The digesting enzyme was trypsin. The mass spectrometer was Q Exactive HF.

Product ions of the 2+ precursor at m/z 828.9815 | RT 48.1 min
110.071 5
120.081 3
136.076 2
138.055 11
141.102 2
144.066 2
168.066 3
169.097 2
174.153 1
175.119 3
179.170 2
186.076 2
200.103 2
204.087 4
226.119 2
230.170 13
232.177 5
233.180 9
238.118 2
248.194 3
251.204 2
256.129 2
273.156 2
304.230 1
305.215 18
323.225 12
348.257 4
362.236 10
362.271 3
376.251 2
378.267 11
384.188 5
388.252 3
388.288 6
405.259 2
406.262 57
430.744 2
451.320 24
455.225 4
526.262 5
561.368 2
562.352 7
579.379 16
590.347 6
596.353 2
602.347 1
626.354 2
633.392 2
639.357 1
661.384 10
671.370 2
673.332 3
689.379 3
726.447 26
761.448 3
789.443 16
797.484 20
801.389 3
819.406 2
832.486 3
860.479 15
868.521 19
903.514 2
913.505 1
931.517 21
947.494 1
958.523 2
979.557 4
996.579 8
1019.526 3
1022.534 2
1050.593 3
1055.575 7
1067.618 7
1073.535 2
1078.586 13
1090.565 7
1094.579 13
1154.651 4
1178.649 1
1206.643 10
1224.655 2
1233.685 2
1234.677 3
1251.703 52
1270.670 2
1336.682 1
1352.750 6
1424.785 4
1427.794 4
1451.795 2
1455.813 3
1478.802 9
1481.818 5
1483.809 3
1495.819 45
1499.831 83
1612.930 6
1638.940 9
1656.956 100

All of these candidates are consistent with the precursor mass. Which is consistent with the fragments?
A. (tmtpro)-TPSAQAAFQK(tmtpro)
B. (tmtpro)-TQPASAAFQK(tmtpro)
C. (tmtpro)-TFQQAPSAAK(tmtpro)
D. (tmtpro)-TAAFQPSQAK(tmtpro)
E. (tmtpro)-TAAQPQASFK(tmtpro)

Candidate A. Series b and y, matched ions: 18 for A, 13 for B, 5 for C, 5 for D and 5 for E.

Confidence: secure
Interpreted peaks:
  451.320 y1 +K(tmtpro)
  579.379 y2 +Q
  726.447 y3 +F
  797.484 y4 +A
  868.521 y5 +A
  996.579 y6 +Q
  1067.618 y7 +A
  1154.651 y8 +S
  1251.703 y9 +P
  626.354 y9^2+
  406.262 b1 +(tmtpro)-T
  590.347 b3 +PS
  661.384 b4 +A
  789.443 b5 +Q
  860.479 b6 +A
  931.517 b7 +A
  1078.586 b8 +F
  1206.643 b9 +Q
  561.368 y2-H2O
  979.557 y6-NH3
  1050.593 y7-NH3
  1233.685 y9-H2O
  1234.677 y9-NH3
  913.505 b7-H2O
  378.267 a1
  562.352 a3
  633.392 a4
  761.448 a5
  832.486 a6
  1178.649 a9
  1656.956 p
  200.103 AQ internal
  238.118 PSA-H2O internal
  256.129 PSA internal
  384.188 PSAQ internal
  455.225 PSAQA internal
  526.262 PSAQAA internal
  120.081 imm(F)
  305.215 tag ion